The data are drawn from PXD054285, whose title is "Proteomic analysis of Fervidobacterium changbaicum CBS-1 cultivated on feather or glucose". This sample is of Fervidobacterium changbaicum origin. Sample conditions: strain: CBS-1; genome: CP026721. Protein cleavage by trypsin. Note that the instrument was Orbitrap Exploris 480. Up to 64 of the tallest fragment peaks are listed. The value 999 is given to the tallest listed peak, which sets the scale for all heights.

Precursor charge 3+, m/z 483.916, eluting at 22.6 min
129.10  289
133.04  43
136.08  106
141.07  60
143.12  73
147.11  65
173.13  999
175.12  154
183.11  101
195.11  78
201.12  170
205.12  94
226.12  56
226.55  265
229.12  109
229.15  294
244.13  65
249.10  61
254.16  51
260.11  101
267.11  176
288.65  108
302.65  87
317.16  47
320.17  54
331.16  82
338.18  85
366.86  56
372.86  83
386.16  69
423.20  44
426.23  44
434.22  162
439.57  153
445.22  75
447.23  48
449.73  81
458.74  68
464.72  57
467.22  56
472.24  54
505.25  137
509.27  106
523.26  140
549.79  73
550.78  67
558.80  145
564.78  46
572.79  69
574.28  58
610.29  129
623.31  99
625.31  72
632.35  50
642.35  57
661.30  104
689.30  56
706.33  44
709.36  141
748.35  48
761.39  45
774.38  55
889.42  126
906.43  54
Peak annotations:
  205.12 y(2)
  625.31 y(11) 2+
  201.12 b(2)
  338.18 b(3)
  467.22 b(4)
  302.65 b(5) 2+
  661.30 b(6)
  331.16 b(6) 2+
  774.38 b(7)
  889.42 b(8)
  445.22 b(8) 2+
  509.27 b(9) 2+
  558.80 b(10) 2+
  623.31 b(11) 2+
  183.11 b(2)-H2O
  320.17 b(3)-H2O
  549.79 b(10)-H2O 2+
  173.13 a(2)
  423.20 internal HGID
Top candidate: SLHEHGIDKVEVS, 0.99
Modified residues: none; Calculated monoisotopic mass: 1448.7260 Da; Matched intensity: 38%; Bond coverage: 10 of 12; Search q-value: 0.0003; Source protein: NADH-dependent alcohol dehydrogenase (CBS1_07345, A0ABX5QTG6); Cleavage: one end was not made by the enzyme; Residues the ladder does not order: S1-L2, V12-S13